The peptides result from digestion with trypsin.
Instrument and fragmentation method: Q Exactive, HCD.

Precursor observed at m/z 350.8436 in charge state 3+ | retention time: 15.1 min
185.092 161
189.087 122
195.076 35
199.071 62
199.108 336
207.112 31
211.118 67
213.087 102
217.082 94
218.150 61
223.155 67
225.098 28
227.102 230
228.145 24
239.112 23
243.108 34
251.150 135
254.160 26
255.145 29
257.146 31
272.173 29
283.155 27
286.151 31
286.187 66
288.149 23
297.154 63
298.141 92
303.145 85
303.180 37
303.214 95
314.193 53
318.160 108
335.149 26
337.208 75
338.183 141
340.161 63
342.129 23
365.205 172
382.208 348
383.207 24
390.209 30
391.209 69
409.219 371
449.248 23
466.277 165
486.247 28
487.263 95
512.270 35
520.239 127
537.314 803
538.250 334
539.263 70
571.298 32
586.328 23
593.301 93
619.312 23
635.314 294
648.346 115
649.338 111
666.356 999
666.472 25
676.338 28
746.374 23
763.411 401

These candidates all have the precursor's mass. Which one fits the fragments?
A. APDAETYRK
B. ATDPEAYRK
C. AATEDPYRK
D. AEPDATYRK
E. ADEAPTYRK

Answer: B
Looking at matched b and y ions, we get 2 for A, 6 for B, 2 for C, 3 for D and 2 for E.

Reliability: 90%
Assigned peaks: [(666.356, "y5"), (537.314, "y4"), (763.411, "y6"), (382.208, "y6(2+)"), (199.108, "int. PE-CO"), (227.102, "int. PE"), (466.277, "y3"), (185.092, "int. DP-CO"), (189.087, "int. TD-CO"), (648.346, "y5-H2O"), (213.087, "int. DP"), (303.214, "y2"), (217.082, "int. TD"), (298.141, "int. PEA"), (391.209, "int. AYR"), (286.187, "y2-NH3"), (199.071, "int. TD-H2O"), (342.129, "int. DPE"), (449.248, "y3-NH3")]